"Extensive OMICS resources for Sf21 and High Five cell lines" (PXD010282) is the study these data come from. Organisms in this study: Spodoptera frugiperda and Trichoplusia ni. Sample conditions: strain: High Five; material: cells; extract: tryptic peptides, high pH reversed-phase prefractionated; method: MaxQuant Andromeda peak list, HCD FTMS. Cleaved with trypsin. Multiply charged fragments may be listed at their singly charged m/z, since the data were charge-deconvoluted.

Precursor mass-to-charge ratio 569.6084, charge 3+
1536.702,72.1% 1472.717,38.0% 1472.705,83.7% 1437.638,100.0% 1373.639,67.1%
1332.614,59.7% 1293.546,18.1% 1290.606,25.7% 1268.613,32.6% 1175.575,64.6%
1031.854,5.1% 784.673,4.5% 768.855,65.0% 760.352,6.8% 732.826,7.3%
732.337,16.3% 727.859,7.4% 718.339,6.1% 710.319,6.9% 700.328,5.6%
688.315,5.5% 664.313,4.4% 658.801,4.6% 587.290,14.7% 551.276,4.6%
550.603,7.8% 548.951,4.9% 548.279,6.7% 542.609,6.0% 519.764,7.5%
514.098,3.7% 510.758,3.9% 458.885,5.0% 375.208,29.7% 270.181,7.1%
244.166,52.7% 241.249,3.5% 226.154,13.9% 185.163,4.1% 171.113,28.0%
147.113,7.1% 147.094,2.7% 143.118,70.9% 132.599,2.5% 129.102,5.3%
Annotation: 147.11 y1, 244.17 y2, 375.21 y3, 587.29 y5, 519.76 y9++, 1175.58 y10, 1290.61 y11, 1437.64 y12, 1536.70 y13, 768.86 y13++, 550.60 y14+++, 171.11 b2, 270.18 b3, 1332.61 b12, 732.34 b13++, 129.10 y1-H2O, 226.15 y2-H2O, 510.76 y9-H2O++, 1373.64 y12-CH4SO, 710.32 y12-H2O++, 1472.71 y13-CH4SO, 760.35 y13-NH3++, 1268.61 b12-CH4SO, 143.12 a2, 548.28 parent-CH4SO+++
ID: GLVM[Oxidation]DHGTRHPDMPK (prob. 99%)
Molecular formula: C71H115N23O22S2; Monoisotopic mass: 1705.8028 Da; Share of listed intensity explained: 86%; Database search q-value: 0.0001; Organism: Trichoplusia ni; Order not fixed by the main ion series: G7-H10, P11-D12